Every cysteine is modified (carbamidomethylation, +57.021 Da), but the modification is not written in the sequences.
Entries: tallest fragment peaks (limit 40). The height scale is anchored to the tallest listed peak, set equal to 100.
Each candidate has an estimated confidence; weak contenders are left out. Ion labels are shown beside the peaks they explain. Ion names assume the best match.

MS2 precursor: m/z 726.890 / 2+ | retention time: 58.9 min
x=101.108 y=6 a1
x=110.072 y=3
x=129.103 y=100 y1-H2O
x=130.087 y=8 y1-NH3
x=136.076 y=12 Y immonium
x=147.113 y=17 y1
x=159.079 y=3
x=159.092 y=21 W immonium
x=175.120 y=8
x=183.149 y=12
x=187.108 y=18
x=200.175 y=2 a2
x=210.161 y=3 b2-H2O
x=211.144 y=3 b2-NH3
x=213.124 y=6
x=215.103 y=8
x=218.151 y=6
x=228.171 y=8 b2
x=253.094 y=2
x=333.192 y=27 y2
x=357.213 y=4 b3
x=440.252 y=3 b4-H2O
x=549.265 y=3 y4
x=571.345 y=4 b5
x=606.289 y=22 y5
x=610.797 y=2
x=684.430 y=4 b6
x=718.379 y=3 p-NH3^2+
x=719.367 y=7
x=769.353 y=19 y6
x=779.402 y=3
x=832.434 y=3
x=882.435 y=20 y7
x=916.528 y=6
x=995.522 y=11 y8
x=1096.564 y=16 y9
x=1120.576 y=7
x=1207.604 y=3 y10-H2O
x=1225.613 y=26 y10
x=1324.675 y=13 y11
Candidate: KVETLLYGSEWK (0.99)
Chemical formula: C68H105N15O20 | Calculated monoisotopic mass: 1451.7660 Da | Backbone bonds with an ion: 10 of 11 | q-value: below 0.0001 | From protein: Glutamine-dependent NAD(+) synthetase (nadE, A1B0C1) | Protein positions: 514-525 | Taxon: Paracoccus denitrificans | Residues the ladder does not order: S9-E10

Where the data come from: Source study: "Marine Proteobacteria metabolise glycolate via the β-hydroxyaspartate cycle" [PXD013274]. Derived from Paracoccus denitrificans PD1222. The sample: strain: PD1222; material: cells; time: mid-exponential phase; extract: SDS lysate, tryptic peptides (SP3). The peptides result from digestion with trypsin. Run on Q Exactive.